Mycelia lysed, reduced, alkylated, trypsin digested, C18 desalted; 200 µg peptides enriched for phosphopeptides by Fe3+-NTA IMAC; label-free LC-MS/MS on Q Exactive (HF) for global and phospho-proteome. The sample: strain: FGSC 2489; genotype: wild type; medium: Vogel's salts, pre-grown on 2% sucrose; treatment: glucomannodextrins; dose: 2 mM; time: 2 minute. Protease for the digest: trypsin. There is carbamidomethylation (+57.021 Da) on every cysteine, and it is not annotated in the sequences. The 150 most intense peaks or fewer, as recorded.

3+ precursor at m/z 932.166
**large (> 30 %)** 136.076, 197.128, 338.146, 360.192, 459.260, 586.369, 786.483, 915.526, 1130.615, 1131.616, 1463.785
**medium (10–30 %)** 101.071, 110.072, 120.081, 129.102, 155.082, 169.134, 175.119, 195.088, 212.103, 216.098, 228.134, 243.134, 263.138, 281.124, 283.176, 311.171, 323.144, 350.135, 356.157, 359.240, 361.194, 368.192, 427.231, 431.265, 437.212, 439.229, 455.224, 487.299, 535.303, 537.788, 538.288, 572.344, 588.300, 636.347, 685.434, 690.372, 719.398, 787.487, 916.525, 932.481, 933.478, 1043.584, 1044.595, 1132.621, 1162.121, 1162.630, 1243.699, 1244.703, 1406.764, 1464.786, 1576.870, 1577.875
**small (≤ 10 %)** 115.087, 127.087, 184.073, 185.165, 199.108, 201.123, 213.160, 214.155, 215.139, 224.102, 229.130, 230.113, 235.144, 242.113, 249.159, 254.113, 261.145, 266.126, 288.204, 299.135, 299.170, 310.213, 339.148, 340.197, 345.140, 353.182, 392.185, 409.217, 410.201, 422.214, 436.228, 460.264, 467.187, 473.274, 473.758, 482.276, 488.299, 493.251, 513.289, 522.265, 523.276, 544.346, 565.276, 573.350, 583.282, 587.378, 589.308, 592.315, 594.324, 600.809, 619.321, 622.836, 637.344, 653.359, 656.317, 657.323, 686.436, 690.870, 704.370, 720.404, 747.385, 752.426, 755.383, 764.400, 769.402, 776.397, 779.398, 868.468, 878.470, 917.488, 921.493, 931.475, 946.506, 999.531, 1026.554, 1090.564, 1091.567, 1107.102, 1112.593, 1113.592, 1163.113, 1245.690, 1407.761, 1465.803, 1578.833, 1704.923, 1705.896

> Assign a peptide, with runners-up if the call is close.
SGPGGVQTIVGHQLGYISQETVVQALR [0.99]

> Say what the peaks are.
immonium Q 101.071
immonium H 110.072
int. GP-CO 127.087
immonium Y 136.076
int. GP 155.082
y_1 175.119
int. IV-CO 185.165
int. GH 195.088
int. TI-H2O 197.128
int. IS 201.123
int. GPG 212.103
int. IV 213.160
int. TI 215.139
int. SQ 216.098
b_3-H2O 224.102
int. VQ 228.134
int. QT 230.113
b_3 242.113
int. HQ 266.126
b_4-H2O 281.124
y_2 288.204
b_4 299.135
int. QLG 299.170
int. PGGV 311.171
int. GHQ 323.144
b_5-H2O 338.146
b_5-H2O isotope 339.148
int. SQE 345.140
b_5 356.157
y_3 359.240
int. VGHQ 422.214
a_6 427.231
int. GHQL 436.228
b_6-H2O 437.212
int. PGGVQ 439.229
b_6 455.224
y_4 487.299
y_4 isotope 488.299
y_9-H2O 2+ 513.289
b_7-H2O 565.276
b_7 583.282
y_5 586.369
y_5 isotope 587.378
b_13-H2O 2+ 600.809
y_6 685.434
y_6 isotope 686.436
b_16 2+ 776.397
b_9-H2O 779.398
y_7 786.483
y_7 isotope 787.487
b_10-H2O 878.470
y_8 915.526
y_8 isotope 916.525
y_16 2+ 921.493
y_9-NH3 1026.554
y_9 1043.584
y_9 isotope 1044.595
b_12 1090.564
b_12 isotope 1091.567
y_10-NH3 1113.592
y_10 1130.615
y_10 isotope 1131.616
y_10 2nd isotope 1132.621
y_21-NH3 2+ 1162.121
y_21-NH3 2+ isotope 1162.630
y_11 1243.699
y_11 isotope 1244.703
y_12 1406.764
y_12 isotope 1407.761
y_13 1463.785
y_13 isotope 1464.786
y_14 1576.870
y_14 isotope 1577.875
y_15 1704.923

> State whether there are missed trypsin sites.
None were missed.

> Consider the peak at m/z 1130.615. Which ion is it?
The ion y_10 accounts for m/z 1130.615: the last 10 residues (SQETVVQALR), charge 1+.

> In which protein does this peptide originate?
Sulfite reductase [NADPH] subunit beta (cys-4, Q7S8U6), residues 409 to 435.